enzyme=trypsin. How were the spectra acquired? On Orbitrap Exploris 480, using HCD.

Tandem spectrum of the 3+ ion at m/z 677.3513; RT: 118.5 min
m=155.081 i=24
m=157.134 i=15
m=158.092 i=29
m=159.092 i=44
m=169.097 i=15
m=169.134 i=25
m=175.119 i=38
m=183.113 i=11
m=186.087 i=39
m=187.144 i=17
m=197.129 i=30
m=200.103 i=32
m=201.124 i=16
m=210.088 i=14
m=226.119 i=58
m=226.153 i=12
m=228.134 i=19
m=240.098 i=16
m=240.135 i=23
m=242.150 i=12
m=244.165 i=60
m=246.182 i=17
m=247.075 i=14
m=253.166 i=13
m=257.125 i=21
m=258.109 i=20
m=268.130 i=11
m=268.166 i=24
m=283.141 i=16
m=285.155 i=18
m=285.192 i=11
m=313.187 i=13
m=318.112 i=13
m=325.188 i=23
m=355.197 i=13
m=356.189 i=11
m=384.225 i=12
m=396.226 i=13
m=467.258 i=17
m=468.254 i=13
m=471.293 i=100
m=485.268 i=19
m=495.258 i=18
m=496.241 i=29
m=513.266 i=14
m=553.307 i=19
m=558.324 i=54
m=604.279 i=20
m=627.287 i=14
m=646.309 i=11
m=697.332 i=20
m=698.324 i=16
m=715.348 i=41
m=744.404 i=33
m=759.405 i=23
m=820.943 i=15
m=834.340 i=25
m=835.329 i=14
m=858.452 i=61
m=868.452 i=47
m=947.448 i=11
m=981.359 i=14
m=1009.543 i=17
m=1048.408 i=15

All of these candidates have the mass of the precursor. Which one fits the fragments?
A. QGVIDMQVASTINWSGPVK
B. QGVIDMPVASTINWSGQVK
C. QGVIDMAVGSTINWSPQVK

C
In terms of matched b and y ions, the counts are 5 for A, 5 for B and 10 for C.

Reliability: high
Ions assigned:
- a2, 158.09
- imm(W), 159.09
- b2, 186.09
- internal AVG, 228.13
- y2, 246.18
- b3-NH3, 268.13
- b3, 285.16
- internal DMA, 318.11
- internal PQV, 325.19
- y4, 471.29
- b5-H2O, 495.26
- b5-NH3, 496.24
- b5, 513.27
- y5, 558.32
- b6-NH3, 627.29
- b7-H2O, 697.33
- b7-NH3, 698.32
- b7, 715.35
- y6, 744.40
- y14++, 759.41
- y7, 858.45